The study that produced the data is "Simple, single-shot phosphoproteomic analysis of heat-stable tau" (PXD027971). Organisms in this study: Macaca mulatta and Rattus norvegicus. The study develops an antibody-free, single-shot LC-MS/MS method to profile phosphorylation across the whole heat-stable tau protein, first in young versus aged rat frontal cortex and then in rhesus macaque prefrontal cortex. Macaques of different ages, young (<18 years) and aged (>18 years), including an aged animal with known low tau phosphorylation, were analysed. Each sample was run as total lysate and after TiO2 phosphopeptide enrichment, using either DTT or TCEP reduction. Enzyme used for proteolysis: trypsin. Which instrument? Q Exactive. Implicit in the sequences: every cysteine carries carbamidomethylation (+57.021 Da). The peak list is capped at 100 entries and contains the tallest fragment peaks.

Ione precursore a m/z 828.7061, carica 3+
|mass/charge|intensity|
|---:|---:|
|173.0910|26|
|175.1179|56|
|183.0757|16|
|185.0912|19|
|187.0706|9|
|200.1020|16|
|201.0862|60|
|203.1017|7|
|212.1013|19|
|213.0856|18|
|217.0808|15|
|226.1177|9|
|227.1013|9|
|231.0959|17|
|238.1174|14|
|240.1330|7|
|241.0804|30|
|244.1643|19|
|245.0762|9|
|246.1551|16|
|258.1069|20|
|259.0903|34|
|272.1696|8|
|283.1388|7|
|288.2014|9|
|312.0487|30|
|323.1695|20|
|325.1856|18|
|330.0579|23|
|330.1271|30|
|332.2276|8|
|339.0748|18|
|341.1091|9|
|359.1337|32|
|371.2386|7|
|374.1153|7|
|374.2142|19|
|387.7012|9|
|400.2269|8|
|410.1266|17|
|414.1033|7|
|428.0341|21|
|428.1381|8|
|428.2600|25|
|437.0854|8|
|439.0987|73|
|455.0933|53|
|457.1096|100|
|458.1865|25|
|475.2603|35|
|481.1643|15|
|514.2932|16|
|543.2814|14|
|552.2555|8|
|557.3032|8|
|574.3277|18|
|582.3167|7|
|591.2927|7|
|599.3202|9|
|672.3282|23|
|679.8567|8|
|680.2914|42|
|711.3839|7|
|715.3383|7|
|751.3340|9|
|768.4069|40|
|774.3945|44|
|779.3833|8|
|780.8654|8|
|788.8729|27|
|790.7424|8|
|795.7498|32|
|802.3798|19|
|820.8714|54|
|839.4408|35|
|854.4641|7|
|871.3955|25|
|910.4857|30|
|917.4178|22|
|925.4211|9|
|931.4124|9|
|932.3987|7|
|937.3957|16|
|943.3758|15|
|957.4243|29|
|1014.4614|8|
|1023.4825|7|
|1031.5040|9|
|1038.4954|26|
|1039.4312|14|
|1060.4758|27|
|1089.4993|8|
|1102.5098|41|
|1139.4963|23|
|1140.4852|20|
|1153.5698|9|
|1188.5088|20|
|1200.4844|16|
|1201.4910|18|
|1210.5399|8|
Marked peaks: 175.12 = y1 +R, 246.16 = y2 +A, 374.21 = y3 +Q, 475.26 = y4 +T, 574.33 = y5 +V, 711.38 = y6 +H, 768.41 = y7 +G, 839.44 = y8 +A, 910.49 = y9 +A, 1153.57 = y11 +DQ, 820.87 = y15^2, 871.40 = y16^2 +T, 957.42 = y18^2 +GD, 201.09 = b2 +AE, 330.13 = b3 +E, 458.19 = b5 +AG, 557.30 = y5-NH3, 788.87 = y15-CH4SO^2, 925.42 = y18-CH4SO^2, 183.08 = b2-H2O, 173.09 = a2, 200.10 = internal-AAG, 258.11 = internal-EAG
Sequence: AEEAGIGDTPNM[+15.9949]EDQAAGHVTQAR
How sure: 99%
Mass error: -0.7 ppm
Cleavages seen: 16 of 23
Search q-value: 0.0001
Neutral mass: 2483.096 Da
Order taken from the database: A1-E2, A4-G5, G7-D8, P10-E13, D14-Q15